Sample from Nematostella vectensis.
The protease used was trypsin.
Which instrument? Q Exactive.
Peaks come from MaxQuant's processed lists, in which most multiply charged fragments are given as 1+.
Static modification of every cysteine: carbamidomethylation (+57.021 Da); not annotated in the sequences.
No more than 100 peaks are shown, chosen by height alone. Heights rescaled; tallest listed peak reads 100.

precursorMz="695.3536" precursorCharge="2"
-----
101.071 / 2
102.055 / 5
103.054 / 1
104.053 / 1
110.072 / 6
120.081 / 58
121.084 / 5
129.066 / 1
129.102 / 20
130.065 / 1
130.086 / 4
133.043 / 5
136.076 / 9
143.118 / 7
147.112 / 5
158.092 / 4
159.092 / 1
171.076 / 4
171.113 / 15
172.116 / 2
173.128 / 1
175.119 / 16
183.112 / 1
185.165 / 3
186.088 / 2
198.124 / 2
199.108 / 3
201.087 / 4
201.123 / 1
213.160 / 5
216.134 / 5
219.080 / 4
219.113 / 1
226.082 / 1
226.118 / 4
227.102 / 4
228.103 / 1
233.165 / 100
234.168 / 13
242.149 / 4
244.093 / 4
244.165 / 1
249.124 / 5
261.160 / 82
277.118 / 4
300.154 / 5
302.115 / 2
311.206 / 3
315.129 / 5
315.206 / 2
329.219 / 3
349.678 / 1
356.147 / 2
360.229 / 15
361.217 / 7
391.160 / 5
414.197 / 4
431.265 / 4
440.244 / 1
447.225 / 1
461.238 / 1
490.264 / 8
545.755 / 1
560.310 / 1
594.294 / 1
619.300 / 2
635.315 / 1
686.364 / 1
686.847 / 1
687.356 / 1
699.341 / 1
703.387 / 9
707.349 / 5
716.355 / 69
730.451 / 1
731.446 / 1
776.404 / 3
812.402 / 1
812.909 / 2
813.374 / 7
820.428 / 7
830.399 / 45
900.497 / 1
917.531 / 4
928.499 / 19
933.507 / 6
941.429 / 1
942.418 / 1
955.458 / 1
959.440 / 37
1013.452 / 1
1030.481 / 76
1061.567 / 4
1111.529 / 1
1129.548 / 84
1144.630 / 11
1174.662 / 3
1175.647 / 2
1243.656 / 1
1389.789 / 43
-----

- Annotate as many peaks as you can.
  102.055 E immonium
120.081 F immonium
121.084 F immonium M+1
143.118 VA-28 internal
158.092 y_1-17
171.113 VA internal
172.116 VA internal M+1
175.119 y_1
185.165 IV-28 internal
199.108 PE-28 internal
201.087 AE internal
213.160 IV internal
226.082 EN-18 internal
227.102 PE internal
228.103 PE internal M+1
233.165 a_2
234.168 a_2 M+1
244.093 EN internal
261.160 b_2
300.154 VAE internal
315.129 AEN internal
349.678 y_6-18^2
356.147 PEE internal
360.229 b_3
361.217 y_3
414.197 VAEN internal
431.265 b_4
490.264 y_4
560.310 b_5
619.300 y_5
686.847 prec-17^2
716.355 y_6
813.374 y_7-17
830.399 y_7
941.429 y_8-18
942.418 y_8-17
959.440 y_8
1013.452 y_9-17
1030.481 y_9
1111.529 y_10-18
1129.548 y_10

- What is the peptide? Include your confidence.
  FIVAENPEESVR
Certainty: near certain, 99%
Lower-ranked matches: none

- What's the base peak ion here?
  The peak at m/z 233.165 is assigned to a_2, which represents the first 2 residues (FI), charge 1+, minus CO.

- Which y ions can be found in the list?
  y1, y3, y4, y5, y6, y7, y8, y9 and y10.

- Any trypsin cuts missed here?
  None present.